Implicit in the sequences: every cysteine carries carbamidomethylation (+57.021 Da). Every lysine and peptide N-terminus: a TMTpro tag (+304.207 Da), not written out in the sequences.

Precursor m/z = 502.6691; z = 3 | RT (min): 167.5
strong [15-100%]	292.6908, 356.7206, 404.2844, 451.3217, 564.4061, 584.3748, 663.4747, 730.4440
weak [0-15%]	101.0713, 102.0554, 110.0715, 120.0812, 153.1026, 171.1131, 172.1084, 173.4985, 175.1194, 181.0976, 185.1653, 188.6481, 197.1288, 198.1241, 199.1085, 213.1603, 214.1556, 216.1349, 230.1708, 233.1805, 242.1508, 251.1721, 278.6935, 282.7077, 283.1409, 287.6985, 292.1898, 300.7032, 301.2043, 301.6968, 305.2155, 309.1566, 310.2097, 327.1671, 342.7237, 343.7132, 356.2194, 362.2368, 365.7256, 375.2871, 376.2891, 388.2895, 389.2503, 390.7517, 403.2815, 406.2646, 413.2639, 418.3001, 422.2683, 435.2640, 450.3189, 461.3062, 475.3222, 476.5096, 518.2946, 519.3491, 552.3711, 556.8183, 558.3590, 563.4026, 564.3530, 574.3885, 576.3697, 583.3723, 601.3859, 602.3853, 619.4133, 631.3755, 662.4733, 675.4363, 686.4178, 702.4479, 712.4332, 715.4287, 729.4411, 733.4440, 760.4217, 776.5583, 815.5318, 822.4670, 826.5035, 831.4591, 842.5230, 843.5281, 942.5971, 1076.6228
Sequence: GSLAPLVLK
Estimated confidence: high, 95%
Runners-up: none close
Modifications: only the fixed ones
Elemental formula: C58[13C]14H126N12[15N]4O17
Monoisotopic mass: 1504.9838 Da
Precursor mass error: +1.1 ppm
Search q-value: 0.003
Protein: Serine/threonine-protein kinase Nek3 (Nek3, Q99K72)
Taxon: Mus musculus
Observed mass: 1504.985 Da
Annotated peaks: 564.4061 (y2), 730.4440 (b5), 451.3217 (y1), 663.4747 (y3), 843.5281 (b6), 305.2155 (tag ion), 702.4479 (a5), 712.4332 (b5-H2O), 776.5583 (y4), 815.5318 (a6), 942.5971 (b7), 362.2368 (b1), 282.7077 (y2^2)

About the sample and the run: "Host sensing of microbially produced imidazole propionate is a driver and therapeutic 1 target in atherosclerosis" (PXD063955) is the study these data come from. The sample material stems from Mus musculus. Proteolytic enzyme: trypsin. Precursors were fragmented using HCD; instrument: Orbitrap Fusion.